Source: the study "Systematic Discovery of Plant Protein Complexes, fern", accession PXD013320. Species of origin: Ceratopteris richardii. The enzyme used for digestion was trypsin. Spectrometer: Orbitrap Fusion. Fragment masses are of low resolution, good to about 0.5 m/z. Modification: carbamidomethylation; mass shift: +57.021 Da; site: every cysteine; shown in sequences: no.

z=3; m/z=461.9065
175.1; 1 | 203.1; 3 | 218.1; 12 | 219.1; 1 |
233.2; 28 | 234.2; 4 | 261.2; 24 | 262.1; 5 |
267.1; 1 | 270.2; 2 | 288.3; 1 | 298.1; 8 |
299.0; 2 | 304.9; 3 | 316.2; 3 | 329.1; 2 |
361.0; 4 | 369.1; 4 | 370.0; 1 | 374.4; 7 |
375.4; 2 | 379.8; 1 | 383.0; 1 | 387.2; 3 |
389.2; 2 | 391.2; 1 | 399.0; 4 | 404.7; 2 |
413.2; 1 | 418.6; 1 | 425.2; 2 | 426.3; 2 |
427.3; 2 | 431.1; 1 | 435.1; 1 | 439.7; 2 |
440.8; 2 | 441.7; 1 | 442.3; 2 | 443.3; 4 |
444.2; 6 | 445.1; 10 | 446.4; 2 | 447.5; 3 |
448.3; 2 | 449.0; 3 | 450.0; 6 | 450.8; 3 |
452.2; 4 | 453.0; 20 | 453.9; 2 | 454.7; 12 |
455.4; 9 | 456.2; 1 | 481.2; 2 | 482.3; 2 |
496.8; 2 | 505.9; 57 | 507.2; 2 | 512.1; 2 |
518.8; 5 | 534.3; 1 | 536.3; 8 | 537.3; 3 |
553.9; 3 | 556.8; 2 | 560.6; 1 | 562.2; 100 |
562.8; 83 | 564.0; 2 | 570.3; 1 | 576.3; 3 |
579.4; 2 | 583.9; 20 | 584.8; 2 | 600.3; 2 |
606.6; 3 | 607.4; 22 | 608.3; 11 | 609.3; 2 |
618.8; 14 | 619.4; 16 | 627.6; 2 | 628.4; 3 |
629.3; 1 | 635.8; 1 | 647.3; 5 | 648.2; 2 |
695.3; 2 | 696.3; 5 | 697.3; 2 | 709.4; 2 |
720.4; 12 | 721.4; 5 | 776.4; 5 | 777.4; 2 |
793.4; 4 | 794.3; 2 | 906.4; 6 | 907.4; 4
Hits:
  FLLPHEAGWDAK (prob. 99%)
Calculated mass: 1382.6983 Da
Error: -0.4 ppm
Matched intensity: 44%
From protein: Calnexin (KP509_17G045700, A0A8T2SXH7)
Species: Ceratopteris richardii
Measured neutral mass: 1382.698 Da
Stretches of unproven order: P4-H5, G8-D10
Ion assignments: 562.2 -> y10++, 505.9 -> y9++, 233.2 -> a2, 261.2 -> b2, 583.9 -> b10++, 619.4 -> b11++, 618.8 -> y11++, 218.1 -> y2, 374.4 -> b3, 647.3 -> y6, 776.4 -> y7, 576.3 -> y5, 404.7 -> b7++, 375.4 -> b3 isotope, 777.4 -> y7 isotope, 648.2 -> y6 isotope